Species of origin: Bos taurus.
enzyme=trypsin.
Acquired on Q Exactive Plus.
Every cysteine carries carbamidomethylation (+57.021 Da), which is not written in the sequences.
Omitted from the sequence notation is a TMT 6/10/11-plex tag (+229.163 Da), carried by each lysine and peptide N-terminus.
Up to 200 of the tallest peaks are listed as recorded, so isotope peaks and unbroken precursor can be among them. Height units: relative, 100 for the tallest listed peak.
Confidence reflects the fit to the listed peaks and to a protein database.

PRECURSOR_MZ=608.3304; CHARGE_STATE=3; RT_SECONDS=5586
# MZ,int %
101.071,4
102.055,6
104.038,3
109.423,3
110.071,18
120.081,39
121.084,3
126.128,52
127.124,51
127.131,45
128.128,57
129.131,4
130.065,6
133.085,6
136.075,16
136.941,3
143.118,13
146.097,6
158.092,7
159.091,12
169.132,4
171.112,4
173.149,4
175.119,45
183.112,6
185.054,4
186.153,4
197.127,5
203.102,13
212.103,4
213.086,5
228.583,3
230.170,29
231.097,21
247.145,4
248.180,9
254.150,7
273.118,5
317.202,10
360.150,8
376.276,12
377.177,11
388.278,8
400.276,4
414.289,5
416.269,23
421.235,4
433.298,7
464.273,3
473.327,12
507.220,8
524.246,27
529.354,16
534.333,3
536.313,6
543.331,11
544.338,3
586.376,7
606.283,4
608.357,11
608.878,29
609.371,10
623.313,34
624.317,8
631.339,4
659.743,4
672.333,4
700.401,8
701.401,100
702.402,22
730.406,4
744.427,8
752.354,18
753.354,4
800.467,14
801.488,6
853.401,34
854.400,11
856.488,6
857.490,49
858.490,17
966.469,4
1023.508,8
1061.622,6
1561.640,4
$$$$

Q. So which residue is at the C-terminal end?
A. Arginine [R].

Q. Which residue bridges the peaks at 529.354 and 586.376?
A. That is a gap of 57.022, so it matches glycine (G) (residue mass 57.021).

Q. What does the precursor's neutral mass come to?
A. Mass (neutral) 1821.969 Da, computed as (m/z − 1.00728) × 3.

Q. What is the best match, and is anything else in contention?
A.
1) SVLGDVGITEVFSDR 99%

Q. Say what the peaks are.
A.
mz,ion
102.055,imm. E
120.081,imm. F
121.084,imm. F isotope
126.128,tag reporter
127.124,tag reporter
127.131,tag reporter
128.128,tag reporter
129.131,tag reporter
143.118,int LG-CO
158.092,y1-NH3
171.112,int LG
175.119,y1
203.102,int TE-CO
213.086,int TE-H2O
230.170,intact tag
231.097,int TE
247.145,int VF
273.118,y2-NH3
317.202,b1
360.150,y3-NH3
377.177,y3
388.278,a2
416.269,b2
507.220,y4-NH3
524.246,y4
529.354,b3
586.376,b4
606.283,y5-NH3
623.313,y5
624.317,y5 isotope
701.401,b5
702.402,b5 isotope
752.354,y6
753.354,y6 isotope
800.467,b6
853.401,y7
854.400,y7 isotope
857.490,b7
858.490,b7 isotope
1023.508,y9

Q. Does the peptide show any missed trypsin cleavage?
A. Missed sites: 0.

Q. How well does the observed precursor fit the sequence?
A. Since the calculated m/z is 608.3298, the error works out to +1.0 ppm.

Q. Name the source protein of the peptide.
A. Alpha-1-antiproteinase (SERPINA1, P34955), residues 323 to 337.

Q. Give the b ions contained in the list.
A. b1, b2, b3, b4, b5, b6 and b7.